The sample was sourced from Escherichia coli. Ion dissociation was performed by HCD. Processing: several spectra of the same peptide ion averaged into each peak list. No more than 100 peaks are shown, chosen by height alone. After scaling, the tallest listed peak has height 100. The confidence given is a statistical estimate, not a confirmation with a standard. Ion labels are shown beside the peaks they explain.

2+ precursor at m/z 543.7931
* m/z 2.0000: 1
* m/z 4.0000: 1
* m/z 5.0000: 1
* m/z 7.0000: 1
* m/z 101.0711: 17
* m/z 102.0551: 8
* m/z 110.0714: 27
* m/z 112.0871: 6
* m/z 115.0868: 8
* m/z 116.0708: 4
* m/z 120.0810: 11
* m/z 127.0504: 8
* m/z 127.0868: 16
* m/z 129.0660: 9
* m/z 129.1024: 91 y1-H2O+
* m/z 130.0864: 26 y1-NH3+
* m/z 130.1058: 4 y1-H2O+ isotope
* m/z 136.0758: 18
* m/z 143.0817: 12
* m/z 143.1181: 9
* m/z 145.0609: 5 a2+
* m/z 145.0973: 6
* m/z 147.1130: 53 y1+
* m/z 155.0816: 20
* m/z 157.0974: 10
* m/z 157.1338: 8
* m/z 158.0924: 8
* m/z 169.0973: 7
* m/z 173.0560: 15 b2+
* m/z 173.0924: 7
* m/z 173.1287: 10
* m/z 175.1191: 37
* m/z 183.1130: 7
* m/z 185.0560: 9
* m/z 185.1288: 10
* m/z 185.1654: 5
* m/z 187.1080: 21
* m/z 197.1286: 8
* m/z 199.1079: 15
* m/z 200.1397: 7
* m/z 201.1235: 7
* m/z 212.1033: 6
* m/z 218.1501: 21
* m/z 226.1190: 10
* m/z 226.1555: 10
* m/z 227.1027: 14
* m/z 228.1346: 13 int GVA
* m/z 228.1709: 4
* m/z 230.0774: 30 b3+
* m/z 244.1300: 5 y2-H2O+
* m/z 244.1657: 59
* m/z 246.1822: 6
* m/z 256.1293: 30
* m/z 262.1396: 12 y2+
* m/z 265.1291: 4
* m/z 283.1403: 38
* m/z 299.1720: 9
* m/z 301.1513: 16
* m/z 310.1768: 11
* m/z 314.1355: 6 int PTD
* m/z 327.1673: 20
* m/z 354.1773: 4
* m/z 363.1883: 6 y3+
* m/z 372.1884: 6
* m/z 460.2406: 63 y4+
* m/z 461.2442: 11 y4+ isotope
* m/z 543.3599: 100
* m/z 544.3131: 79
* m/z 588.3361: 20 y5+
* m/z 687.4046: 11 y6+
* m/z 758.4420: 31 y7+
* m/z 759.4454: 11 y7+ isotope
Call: GDGVAVKPTDK
ID confidence: 99%
PTMs: none | Chemical formula: C46H79N13O17 | Theoretical neutral mass: 1085.5717 Da | Intensity explained: 34% | Backbone bonds with an ion: 9 of 10 | Protein match: PTS system N-acetylglucosamine-specific EIICBA component (nagE, P09323) | Position in protein: 526-536